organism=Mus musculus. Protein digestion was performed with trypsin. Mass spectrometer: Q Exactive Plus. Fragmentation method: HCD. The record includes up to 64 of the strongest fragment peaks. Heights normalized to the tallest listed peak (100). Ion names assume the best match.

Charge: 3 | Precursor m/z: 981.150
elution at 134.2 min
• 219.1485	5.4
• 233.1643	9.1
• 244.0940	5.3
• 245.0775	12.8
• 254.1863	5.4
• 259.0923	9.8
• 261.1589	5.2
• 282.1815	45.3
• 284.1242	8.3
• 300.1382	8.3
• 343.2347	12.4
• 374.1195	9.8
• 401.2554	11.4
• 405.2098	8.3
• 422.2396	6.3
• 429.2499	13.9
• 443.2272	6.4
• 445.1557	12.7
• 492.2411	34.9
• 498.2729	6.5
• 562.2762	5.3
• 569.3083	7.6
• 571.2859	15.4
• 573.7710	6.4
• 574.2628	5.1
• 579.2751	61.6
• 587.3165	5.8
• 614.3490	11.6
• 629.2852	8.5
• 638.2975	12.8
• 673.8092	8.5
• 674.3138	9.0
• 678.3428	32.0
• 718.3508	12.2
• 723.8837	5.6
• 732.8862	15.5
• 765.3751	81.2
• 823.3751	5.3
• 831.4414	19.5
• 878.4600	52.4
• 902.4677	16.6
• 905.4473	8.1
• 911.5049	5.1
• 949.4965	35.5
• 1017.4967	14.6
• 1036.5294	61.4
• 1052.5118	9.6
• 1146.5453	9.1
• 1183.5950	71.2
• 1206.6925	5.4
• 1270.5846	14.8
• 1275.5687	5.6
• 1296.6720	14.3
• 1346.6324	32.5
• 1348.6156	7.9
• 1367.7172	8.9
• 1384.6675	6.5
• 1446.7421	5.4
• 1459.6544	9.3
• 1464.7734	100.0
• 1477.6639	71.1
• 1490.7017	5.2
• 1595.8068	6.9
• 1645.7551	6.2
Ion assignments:
- 405.2098: y3
- 492.2411: y4
- 579.2751: y5
- 678.3428: y6
- 765.3751: y7
- 878.4600: y8
- 949.4965: y9
- 1036.5294: y10
- 1183.5950: y11
- 1296.6720: y12
- 1367.7172: y13
- 1464.7734: y14
- 732.8862: y14++
- 1595.8068: y15
- 443.2272: b4
- 571.2859: b5
- 718.3508: b6
- 831.4414: b7
- 902.4677: b8
- 1017.4967: b9
- 1146.5453: b10
- 573.7710: b10++
- 638.2975: b11++
- 1346.6324: b12
- 673.8092: b12++
- 1477.6639: b13
- 1645.7551: b15
- 823.3751: b15++
- 723.8837: y14-H2O++
- 629.2852: b11-H2O++
- 1459.6544: b13-H2O
- 233.1643: internal FL-CO
- 244.0940: internal DQ
- 245.0775: internal DE
- 259.0923: internal EE
- 261.1589: internal FL
- 282.1815: internal PAL
- 300.1382: internal AMP
- 374.1195: internal DEE
- 429.2499: internal PALF
- 445.1557: internal ADEE
- 587.3165: internal PALFSA
- 674.3138: b12++ isotope
Match: KDQAQFLADEEAMPALFSALSVSSTER
ID confidence: 0.99
Molecular formula: C127H201N33O45S
Share of listed intensity explained: 86%
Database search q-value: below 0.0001
Organism: Mus musculus
Order not fixed by the main ion series: K1-A4, T25-R27